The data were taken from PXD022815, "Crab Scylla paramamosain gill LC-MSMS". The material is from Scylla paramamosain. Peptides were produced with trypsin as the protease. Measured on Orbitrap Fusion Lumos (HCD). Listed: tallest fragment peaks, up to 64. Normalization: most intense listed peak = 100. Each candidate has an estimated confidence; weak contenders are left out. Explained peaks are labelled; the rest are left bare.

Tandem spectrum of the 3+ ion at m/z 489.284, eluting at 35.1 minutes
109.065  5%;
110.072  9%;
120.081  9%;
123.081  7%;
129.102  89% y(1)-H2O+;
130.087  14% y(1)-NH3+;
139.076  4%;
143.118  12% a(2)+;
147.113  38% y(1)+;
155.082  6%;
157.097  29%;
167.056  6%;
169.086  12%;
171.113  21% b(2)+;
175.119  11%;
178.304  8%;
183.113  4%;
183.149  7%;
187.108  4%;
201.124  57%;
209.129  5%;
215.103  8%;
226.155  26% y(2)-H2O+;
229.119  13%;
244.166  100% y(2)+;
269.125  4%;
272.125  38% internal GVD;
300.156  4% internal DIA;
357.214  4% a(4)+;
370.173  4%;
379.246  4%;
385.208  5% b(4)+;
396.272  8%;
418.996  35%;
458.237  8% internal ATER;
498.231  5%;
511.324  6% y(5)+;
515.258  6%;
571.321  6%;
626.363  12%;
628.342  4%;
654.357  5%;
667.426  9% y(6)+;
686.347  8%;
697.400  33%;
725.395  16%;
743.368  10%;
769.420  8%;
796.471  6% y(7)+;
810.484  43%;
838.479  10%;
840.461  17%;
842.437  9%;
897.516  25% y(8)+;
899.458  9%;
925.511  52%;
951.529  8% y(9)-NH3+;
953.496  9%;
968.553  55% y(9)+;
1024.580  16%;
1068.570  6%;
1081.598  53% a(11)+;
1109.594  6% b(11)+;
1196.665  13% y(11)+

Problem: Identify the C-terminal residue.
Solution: K, lysine.

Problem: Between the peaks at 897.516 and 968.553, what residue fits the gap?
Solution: Gap of 71.037 observed, consistent with residue mass 71.037 for alanine (A).

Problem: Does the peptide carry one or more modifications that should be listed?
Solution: Negative.

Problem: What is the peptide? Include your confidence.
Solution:
1. LGVDIATERGPIPK	99%

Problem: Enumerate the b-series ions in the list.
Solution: b2, b4 and b11.